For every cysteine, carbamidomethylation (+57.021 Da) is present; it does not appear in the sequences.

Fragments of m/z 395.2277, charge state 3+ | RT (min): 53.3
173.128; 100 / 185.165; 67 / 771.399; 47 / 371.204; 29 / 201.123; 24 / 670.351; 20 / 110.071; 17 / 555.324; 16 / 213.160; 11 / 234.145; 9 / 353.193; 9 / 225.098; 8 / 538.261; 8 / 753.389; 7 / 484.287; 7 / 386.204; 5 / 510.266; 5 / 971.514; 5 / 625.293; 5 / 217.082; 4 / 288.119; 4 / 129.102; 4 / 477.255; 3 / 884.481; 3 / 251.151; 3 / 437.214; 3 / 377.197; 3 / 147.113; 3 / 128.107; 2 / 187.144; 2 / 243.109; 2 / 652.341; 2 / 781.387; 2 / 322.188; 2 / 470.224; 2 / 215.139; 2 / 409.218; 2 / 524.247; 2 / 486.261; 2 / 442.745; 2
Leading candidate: VISLTDAIHSK
Estimated probability: 99%
Elemental formula: C52H90N14O17; Theoretical neutral mass: 1182.6608 Da; Precursor error: +0.4 ppm; Bond coverage: 9 of 10; Order not shown by the fragments: V1-I2
Assigned peaks:
- H immonium, 110.071
- y1-18, 129.102
- y1, 147.113
- IS-28 internal, 173.128
- a2, 185.165
- LT-28 internal, 187.144
- IS internal, 201.123
- b2, 213.160
- LT internal, 215.139
- TD internal, 217.082
- HS internal, 225.098
- y2, 234.145
- IH internal, 251.151
- TDA internal, 288.119
- AIH internal, 322.188
- y3-18, 353.193
- y3, 371.204
- y7-18(2+), 377.197
- y7(2+), 386.204
- AIHS internal, 409.218
- DAIH internal, 437.214
- y8(2+), 442.745
- y9-18(2+), 477.255
- y4, 484.287
- y9(2+), 486.261
- y5, 555.324
- y6-18, 652.341
- y6, 670.351
- y7-18, 753.389
- y7, 771.399
- y8, 884.481
- y9, 971.514

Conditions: The digesting enzyme was trypsin. Instrument used: Orbitrap Exploris 480. Fragmentation used: HCD.